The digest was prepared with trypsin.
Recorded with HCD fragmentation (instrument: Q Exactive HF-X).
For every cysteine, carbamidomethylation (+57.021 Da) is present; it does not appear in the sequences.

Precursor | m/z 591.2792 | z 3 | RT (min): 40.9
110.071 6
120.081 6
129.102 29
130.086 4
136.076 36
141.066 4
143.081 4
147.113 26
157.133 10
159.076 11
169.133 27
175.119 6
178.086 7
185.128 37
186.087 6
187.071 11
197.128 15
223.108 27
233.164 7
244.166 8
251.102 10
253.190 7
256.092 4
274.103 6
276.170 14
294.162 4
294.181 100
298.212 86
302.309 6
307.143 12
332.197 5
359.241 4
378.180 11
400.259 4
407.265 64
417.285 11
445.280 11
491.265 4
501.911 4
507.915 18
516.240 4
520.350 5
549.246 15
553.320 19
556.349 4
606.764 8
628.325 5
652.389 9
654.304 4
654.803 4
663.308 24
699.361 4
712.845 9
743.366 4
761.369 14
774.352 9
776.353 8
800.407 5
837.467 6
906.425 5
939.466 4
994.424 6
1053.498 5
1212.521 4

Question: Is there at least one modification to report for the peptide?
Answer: No modification to report.

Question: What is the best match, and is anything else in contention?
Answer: YSPVLDCHTAHIACK (confidence 99%)

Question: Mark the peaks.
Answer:
- H immonium, 110.071
- y1-H2O, 129.102
- y1-NH3, 130.086
- Y immonium, 136.076
- y1, 147.113
- a2, 223.108
- b2, 251.102
- y2, 307.143
- y3, 378.180
- y4, 491.265
- y13(3+), 507.915
- y9(2+), 549.246
- y10(2+), 606.764
- y5, 628.325
- y11-H2O(2+), 654.304
- y11-H2O(2+) isotope, 654.803
- y11(2+), 663.308
- y6, 699.361
- y12(2+), 712.845
- y13(2+), 761.369
- y7, 800.407
- y10, 1212.521